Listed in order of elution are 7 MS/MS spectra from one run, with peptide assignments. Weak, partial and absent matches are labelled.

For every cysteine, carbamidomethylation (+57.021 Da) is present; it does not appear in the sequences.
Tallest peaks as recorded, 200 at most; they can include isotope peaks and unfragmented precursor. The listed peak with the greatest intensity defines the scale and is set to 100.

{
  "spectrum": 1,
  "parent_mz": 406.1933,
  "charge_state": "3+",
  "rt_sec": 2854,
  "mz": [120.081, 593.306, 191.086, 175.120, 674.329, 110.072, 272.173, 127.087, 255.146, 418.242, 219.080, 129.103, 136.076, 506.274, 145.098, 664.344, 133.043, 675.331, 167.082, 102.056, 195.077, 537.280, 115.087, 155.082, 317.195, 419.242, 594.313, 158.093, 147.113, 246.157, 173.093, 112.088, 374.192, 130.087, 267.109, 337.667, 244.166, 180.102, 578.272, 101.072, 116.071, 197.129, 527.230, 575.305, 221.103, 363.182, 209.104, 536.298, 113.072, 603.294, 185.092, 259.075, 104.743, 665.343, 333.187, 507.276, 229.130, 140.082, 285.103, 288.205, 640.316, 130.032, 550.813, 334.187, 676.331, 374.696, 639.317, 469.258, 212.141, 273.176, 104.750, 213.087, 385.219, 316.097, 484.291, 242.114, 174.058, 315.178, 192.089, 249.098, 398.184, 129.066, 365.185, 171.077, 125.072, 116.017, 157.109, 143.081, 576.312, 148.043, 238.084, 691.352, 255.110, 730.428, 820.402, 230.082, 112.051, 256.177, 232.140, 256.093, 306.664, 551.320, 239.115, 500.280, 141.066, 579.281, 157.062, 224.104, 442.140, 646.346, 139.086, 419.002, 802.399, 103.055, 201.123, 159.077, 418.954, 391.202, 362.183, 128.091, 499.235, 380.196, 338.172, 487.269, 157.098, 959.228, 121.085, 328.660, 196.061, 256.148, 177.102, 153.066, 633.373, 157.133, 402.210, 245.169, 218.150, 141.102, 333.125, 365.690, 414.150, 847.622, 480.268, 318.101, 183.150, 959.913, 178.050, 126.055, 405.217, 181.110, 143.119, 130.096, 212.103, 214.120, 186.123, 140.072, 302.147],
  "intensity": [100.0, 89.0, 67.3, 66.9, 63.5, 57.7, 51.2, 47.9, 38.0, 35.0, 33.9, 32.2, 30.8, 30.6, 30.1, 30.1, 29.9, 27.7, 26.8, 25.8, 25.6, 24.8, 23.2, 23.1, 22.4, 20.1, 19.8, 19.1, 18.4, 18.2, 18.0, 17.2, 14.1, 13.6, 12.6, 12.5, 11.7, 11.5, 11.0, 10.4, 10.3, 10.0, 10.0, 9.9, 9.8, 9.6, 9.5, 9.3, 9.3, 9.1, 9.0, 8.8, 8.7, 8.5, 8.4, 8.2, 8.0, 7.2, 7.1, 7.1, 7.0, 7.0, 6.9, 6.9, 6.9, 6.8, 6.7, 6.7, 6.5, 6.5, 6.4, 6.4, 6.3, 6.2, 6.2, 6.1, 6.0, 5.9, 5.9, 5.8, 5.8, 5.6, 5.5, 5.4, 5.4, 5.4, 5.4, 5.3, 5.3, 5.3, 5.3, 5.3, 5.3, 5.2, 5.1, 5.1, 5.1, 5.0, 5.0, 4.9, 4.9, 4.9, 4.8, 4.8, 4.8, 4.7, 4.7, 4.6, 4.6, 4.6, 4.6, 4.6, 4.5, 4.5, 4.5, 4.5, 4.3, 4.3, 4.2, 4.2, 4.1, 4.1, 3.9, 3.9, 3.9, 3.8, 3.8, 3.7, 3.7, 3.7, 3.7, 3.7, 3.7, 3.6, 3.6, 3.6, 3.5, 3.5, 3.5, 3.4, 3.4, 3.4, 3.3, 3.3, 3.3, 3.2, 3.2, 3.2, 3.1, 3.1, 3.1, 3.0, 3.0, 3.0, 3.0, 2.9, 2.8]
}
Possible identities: unknown

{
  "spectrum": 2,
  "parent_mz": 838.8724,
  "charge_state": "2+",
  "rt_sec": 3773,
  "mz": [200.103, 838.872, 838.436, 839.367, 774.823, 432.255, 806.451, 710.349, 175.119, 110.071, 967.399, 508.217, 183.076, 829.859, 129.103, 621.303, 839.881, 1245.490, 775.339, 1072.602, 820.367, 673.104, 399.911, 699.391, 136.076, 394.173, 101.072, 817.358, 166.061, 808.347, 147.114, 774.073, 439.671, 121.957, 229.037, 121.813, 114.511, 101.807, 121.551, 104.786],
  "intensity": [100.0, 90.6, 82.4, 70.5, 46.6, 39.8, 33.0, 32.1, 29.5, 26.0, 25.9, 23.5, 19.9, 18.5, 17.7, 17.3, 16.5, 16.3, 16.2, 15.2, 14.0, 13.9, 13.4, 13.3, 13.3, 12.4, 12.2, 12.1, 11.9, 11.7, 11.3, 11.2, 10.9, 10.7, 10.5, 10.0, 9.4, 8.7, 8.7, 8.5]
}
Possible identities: no reliable match

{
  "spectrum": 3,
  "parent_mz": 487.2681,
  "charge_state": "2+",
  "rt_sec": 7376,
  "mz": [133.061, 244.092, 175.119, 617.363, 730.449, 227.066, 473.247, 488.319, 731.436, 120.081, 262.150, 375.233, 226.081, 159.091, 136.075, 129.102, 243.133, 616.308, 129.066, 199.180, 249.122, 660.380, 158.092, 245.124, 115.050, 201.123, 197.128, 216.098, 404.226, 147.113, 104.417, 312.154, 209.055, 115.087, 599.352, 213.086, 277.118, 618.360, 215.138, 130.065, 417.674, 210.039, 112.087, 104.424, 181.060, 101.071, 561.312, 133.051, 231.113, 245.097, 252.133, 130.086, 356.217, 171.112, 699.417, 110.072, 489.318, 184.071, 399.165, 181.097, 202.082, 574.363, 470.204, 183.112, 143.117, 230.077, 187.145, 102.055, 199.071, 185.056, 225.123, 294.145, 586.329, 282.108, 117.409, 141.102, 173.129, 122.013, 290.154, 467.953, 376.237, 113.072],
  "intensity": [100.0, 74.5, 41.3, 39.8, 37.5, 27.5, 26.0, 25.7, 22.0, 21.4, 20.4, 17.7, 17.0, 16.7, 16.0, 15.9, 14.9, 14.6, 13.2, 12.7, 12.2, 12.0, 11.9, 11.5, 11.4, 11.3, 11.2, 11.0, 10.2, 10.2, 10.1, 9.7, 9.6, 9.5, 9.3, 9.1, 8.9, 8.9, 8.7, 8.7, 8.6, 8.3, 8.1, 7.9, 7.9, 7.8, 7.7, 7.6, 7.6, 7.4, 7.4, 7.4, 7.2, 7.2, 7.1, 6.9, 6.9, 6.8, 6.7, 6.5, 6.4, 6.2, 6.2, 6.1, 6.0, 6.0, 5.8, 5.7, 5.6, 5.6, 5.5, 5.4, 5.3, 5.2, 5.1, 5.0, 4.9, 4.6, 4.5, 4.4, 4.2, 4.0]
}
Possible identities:
1. DQLELISR (90%)
Cleavages seen: 5 of 7
Protein: Cell division coordinator CpoB (cpoB, A0ABR4RHQ8)
Residues whose order the peaks leave open: D1-Q2, E4-L5
Annotation: 101.071 = Q immonium, 102.055 = E immonium, 112.087 = R-NH3 immonium, 158.092 = y1-NH3, 175.119 = y1, 216.098 = a2, 226.081 = b2-H2O, 227.066 = b2-NH3, 244.092 = b2, 245.097 = b2 isotope, 245.124 = y2-NH3, 262.150 = y2, 356.217 = int LEL, 375.233 = y3, 376.237 = y3 isotope, 599.352 = y5-H2O, 617.363 = y5, 730.449 = y6

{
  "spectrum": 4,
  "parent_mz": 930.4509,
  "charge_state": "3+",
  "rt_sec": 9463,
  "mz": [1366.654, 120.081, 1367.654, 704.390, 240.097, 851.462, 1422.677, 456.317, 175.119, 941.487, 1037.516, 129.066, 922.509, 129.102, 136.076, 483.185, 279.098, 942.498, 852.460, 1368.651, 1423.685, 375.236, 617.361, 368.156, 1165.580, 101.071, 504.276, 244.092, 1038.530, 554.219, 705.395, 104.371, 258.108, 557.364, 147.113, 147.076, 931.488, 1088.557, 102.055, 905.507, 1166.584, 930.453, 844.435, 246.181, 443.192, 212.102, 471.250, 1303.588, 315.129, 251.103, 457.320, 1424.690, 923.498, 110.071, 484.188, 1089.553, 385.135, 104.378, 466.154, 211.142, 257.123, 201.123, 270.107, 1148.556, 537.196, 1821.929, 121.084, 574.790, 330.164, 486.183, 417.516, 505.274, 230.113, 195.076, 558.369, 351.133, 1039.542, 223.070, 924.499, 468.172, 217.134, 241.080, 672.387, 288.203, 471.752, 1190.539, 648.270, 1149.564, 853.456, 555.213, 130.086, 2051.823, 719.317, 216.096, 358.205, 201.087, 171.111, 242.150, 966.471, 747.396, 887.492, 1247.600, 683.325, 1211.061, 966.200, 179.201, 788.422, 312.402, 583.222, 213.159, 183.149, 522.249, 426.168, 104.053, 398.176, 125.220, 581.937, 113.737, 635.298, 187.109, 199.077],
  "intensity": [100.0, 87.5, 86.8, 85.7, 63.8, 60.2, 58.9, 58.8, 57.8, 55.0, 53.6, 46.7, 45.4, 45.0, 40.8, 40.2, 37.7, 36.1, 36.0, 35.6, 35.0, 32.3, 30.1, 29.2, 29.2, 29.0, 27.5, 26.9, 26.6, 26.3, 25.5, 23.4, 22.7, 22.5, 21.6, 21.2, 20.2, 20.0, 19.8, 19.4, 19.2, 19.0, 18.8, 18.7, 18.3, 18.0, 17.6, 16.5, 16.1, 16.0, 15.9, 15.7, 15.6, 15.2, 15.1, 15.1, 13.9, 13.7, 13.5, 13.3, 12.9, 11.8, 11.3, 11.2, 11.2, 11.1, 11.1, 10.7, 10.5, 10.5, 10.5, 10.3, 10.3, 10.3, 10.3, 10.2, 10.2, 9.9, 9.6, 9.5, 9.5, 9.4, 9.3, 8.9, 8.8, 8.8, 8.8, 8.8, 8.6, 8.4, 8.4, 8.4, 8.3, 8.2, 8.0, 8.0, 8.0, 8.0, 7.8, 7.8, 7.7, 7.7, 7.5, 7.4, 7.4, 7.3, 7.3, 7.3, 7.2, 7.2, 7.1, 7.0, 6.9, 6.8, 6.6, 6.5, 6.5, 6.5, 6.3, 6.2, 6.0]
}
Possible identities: unknown

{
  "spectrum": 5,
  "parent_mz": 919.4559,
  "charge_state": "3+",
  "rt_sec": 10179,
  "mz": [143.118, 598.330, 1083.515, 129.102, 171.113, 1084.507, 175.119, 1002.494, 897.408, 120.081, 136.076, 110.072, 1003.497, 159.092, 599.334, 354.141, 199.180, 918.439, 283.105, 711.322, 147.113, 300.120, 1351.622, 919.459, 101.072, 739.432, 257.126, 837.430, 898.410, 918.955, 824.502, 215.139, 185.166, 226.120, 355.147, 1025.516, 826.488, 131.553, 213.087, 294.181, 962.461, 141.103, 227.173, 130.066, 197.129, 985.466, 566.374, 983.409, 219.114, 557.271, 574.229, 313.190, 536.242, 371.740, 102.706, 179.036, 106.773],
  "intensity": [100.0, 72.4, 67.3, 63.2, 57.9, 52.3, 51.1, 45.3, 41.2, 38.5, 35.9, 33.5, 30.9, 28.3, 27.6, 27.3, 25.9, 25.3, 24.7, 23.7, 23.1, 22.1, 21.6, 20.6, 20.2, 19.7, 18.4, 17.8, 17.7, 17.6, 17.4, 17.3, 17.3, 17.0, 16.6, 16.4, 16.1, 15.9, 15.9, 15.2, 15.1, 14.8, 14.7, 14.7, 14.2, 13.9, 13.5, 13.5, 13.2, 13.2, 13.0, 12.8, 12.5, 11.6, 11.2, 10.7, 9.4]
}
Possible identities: no peptide assigned

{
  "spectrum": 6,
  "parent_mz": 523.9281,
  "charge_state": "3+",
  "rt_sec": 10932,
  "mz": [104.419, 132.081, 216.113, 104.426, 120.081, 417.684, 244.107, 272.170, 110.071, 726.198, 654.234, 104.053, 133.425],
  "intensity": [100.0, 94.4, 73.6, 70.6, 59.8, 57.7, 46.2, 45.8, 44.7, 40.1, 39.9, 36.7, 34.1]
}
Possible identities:
1. GWEAMGVSMVLHPR (30%)
Annotation: 104.053 = M immonium, 110.071 = H immonium, 216.113 = a2, 244.107 = b2, 272.170 = y2

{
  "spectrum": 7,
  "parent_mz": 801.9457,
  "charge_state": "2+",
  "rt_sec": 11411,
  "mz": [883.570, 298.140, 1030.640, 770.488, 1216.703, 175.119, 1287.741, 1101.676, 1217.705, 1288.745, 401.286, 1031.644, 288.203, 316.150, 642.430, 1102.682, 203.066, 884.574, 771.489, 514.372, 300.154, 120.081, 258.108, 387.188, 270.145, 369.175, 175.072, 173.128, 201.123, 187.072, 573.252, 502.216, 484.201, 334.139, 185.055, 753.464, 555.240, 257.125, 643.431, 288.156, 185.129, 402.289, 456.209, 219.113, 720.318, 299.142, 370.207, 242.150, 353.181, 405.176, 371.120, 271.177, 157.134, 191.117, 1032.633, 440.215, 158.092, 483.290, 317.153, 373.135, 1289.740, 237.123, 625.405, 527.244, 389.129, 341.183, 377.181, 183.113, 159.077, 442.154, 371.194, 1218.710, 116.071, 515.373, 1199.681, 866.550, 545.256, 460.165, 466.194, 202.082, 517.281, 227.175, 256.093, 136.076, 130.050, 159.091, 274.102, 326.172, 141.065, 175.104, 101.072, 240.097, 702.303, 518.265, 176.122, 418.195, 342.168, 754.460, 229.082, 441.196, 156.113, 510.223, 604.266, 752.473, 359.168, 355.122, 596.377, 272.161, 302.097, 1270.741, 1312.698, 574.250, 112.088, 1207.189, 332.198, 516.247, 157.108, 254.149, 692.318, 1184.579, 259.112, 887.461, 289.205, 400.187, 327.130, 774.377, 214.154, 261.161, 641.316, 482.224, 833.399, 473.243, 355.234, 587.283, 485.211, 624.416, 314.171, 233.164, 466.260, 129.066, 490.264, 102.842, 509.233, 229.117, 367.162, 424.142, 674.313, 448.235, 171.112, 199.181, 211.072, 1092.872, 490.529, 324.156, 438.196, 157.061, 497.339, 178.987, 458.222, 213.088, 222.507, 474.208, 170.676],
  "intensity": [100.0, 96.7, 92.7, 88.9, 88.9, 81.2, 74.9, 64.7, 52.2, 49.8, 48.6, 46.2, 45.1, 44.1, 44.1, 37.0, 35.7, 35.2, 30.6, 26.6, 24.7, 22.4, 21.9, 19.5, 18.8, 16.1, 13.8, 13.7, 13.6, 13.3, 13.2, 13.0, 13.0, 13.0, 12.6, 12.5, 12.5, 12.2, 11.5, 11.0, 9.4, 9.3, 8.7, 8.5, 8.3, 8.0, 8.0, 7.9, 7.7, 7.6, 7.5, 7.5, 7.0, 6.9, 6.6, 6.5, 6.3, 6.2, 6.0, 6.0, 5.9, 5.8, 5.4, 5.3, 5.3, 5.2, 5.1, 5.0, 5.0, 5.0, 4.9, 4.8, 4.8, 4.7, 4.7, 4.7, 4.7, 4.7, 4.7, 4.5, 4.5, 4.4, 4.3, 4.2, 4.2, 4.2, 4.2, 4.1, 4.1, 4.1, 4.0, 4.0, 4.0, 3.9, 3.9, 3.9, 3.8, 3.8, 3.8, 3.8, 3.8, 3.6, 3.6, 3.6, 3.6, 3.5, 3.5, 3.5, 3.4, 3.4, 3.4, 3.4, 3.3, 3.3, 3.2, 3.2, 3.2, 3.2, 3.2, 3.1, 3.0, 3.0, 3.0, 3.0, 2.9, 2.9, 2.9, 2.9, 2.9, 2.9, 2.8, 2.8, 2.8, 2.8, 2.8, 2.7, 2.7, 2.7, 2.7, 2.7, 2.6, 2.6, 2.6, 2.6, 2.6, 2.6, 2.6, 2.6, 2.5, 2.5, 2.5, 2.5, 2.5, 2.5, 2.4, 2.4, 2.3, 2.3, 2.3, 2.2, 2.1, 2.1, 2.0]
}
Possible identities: no confident match

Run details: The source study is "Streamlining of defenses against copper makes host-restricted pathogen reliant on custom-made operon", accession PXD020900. The sample was prepared from Bordetella bronchiseptica. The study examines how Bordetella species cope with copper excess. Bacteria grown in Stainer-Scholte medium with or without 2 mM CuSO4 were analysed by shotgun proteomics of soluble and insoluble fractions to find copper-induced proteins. Recorded for this sample: material: cells; medium: Stainer-Scholte medium. Proteins were subjected to digestion with trypsin. Instrument used: Q Exactive.